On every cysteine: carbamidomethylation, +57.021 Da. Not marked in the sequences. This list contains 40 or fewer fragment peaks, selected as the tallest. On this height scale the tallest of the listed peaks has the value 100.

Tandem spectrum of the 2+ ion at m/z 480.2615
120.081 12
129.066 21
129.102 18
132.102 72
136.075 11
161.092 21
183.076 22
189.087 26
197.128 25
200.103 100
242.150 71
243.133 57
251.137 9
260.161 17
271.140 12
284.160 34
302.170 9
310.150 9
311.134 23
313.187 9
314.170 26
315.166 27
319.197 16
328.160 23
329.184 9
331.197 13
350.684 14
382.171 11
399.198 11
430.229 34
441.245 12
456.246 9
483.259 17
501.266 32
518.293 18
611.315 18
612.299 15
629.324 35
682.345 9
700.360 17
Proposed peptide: TSLQAQAQL [near certain]
PTMs: none; Chemical formula: C40H70N12O15; Monoisotopic mass: 958.5084 Da; Matched intensity: 74%; Backbone bonds with an ion: 7 of 8; From protein: Protein PRRC2B (PRRC2B, Q5JSZ5); Species: Homo sapiens; Measured neutral mass: 958.508 Da
Explained peaks:
- 132.102: y1
- 260.161: y2
- 331.197: y3
- 189.087: b2
- 302.170: b3
- 430.229: b4
- 501.266: b5
- 629.324: b6
- 700.360: b7
- 242.150: y2-H2O
- 243.133: y2-NH3
- 313.187: y3-H2O
- 314.170: y3-NH3
- 441.245: y4-H2O
- 284.160: b3-H2O
- 483.259: b5-H2O
- 611.315: b6-H2O
- 612.299: b6-NH3
- 682.345: b7-H2O
- 161.092: a2
- 200.103: internal-QA
- 271.140: internal-AQA
- 328.160: internal-QAQ
- 329.184: internal-SLQ
- 399.198: internal-QAQA

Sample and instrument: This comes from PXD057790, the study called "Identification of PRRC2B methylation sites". The origin of the sample is Homo sapiens. Conditions of this sample: strain: HEK 293T; extract: chymotrypsin digest. The protease used was chymotrypsin. Peptides were fragmented with HCD and the spectra were recorded on Q Exactive.